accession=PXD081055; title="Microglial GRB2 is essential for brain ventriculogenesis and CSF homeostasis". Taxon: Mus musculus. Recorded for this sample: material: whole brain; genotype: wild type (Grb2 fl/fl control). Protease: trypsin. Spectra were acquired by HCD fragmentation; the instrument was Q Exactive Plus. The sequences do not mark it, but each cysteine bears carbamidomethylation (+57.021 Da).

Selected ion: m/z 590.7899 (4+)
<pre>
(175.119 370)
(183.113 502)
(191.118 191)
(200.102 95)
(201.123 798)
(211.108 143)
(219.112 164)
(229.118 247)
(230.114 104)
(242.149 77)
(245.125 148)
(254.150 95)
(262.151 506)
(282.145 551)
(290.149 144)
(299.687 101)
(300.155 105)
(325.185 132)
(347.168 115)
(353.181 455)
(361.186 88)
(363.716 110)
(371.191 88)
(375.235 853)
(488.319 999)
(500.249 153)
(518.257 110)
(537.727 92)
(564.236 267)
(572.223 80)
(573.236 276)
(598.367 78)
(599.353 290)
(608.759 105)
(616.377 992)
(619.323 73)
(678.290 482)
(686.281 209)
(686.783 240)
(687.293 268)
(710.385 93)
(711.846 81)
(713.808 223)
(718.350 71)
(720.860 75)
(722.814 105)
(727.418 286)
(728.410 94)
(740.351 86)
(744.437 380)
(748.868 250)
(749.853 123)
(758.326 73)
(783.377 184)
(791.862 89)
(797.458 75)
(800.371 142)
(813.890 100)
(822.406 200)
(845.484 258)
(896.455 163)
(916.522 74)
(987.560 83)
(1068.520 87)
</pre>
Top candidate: EVAAFAQFGSDLDAATQQLLSR with a sodium ion in place of a proton (+21.982 Da) (unlocalised) (confidence 0.90)
Species: Mus musculus
Neutral mass: 2359.130 Da
Marked peaks: [(175.119, "y1"), (191.118, "internal AF-CO"), (200.102, "internal AQ"), (201.123, "a2"), (211.108, "b2-H2O"), (219.112, "internal AF"), (229.118, "b2"), (230.114, "internal TQ"), (242.149, "internal QL"), (245.125, "y2-NH3"), (262.151, "y2"), (282.145, "b3-H2O"), (290.149, "internal AAF"), (299.687, "y5-H2O 2+"), (300.155, "b3"), (353.181, "b4-H2O"), (361.186, "internal AAFA"), (363.716, "y6-H2O 2+"), (371.191, "b4"), (375.235, "y3"), (488.319, "y4"), (500.249, "b5-H2O"), (518.257, "b5"), (598.367, "y5-H2O"), (599.353, "y5-NH3"), (616.377, "y5"), (619.323, "y11 2+"), (711.846, "y13-NH3 2+"), (740.351, "y14-NH3 2+"), (744.437, "y6"), (748.868, "y14 2+"), (813.890, "y15-NH3 2+"), (822.406, "y15 2+"), (845.484, "y7"), (916.522, "y8"), (987.560, "y9")]